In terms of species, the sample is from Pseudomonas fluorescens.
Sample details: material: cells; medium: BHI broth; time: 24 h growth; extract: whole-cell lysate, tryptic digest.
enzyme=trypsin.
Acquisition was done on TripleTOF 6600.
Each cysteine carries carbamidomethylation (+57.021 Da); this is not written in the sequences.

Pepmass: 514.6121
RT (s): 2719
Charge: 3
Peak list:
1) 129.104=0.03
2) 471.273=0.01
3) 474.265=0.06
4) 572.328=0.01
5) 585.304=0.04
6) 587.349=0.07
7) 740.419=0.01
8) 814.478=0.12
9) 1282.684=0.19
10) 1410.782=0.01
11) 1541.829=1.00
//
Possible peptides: {"MKLNDLSPAPGSRR": 0.90}
Elemental formula: C64H112N22O20S; Share of listed intensity explained: 81%; Backbone bonds with an ion: 5 of 13; Taxon: Pseudomonas fluorescens; Measured neutral mass: 1540.814 Da
What each peak is:
* 572.328 = y5
* 740.419 = y7
* 585.304 = y11++
* 1282.684 = y12
* 1410.782 = y13
* 1541.829 = p